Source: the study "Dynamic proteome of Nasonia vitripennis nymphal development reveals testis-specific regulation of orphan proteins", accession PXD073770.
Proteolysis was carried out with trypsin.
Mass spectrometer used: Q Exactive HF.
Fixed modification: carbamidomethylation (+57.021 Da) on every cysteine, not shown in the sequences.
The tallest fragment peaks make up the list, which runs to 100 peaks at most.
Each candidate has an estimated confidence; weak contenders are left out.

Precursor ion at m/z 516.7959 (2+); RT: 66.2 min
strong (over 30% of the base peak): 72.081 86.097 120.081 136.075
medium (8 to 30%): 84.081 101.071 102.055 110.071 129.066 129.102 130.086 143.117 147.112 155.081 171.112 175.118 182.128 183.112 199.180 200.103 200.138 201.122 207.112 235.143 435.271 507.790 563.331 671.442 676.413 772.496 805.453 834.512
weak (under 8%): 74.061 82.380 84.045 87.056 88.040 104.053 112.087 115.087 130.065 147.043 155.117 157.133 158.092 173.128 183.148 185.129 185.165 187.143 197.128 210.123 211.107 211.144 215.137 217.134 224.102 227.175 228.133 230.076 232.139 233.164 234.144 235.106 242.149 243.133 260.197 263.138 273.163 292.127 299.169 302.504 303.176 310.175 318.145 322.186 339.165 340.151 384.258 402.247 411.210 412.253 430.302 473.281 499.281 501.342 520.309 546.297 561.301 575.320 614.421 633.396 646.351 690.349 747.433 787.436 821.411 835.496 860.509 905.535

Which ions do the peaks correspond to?
mz,ion
175.118,y1 +R
322.186,y2 +F
435.271,y3 +L
563.331,y4 +Q
676.413,y5 +L
805.453,y6 +E
228.133,b2 +QV
158.092,y1-NH3
546.297,y4-NH3
787.436,y6-H2O
210.123,b2-H2O
211.107,b2-NH3
339.165,b3-H2O
340.151,b3-NH3
101.071,a1
200.138,a2
507.790,p-H2O 2+
72.081,imm. V
84.045,imm. E-H2O
86.097,imm. L/I
102.055,imm. E
112.087,imm. R-NH3
120.081,imm. F

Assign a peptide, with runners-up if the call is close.
QVELQLFR
Est. probability: 99%